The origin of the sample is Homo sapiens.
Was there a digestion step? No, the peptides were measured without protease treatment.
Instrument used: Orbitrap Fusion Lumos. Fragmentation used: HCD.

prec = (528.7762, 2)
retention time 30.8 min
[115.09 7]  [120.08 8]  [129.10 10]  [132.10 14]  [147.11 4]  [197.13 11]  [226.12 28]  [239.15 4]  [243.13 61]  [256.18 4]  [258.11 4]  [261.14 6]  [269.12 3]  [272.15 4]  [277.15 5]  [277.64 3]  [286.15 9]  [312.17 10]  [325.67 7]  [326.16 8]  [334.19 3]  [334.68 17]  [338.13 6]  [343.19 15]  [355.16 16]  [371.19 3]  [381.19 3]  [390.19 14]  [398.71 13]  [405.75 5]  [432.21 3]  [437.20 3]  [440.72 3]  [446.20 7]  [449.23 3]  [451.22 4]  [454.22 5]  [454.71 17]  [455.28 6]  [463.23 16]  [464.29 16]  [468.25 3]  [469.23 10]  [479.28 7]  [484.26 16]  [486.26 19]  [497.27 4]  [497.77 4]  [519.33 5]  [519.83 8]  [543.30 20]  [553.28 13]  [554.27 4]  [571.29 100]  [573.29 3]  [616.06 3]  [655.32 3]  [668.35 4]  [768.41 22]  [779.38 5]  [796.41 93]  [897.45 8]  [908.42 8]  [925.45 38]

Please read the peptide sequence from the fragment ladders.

Precursor m/z 528.7762, charge 2+, neutral mass 1055.538 Da.

y series, read from the C-terminus, beginning at water plus a proton (19.018):
y1 132.10: +113.08 = L/I
y2 261.14: +129.04 = E
y4 486.26: +225.12 = a mass that would fit P + Q
y5 573.29: +87.03 = S
Gap from the last y ion to MH+: 483.26 = a gap, left open

The b-ion series, read from the N-terminus, with a start of 1.007 (one proton):
b2 256.18: +255.17 = a mass that would fit R + V
b4 484.26: +228.08 = a mass that would fit M + P, or N + N
b5 571.29: +87.03 = S
b6 668.35: +97.06 = P
b7 796.41: +128.06 = Q
b8 925.45: +129.04 = E
Whole peptide (MH+, less water) minus the last b ion: 113.08 = L/I

Sequence with mass gaps: (255.17 Da)(228.08 Da)SPQEL. L stands for leucine or isoleucine, which have the same mass.

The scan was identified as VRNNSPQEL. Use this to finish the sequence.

VR weighs 255.170, for the gap of 255.17.
NN weighs 228.086, for the gap of 228.08.
Total: 1055.536 Da calculated, 1055.538 Da from the precursor.

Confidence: firm
Fragment matches:
132.10: y1
226.12: int PQ
239.15: b2-NH3
243.13: y2-H2O
256.18: b2
258.11: int QE
261.14: y2
277.15: b5-H2O^2
277.64: b5-NH3^2
286.15: b5^2
325.67: b6-H2O^2
326.16: b6-NH3^2
334.68: b6^2
355.16: int PQE
371.19: y3-H2O
390.19: b7-NH3^2
398.71: b7^2
454.22: b8-H2O^2
454.71: b8-NH3^2
463.23: b8^2
468.25: y4-H2O
469.23: y4-NH3
484.26: b4
486.26: y4
543.30: a5
553.28: b5-H2O
571.29: b5
573.29: y5
668.35: b6
768.41: a7
779.38: b7-NH3
796.41: b7
897.45: a8
908.42: b8-NH3
925.45: b8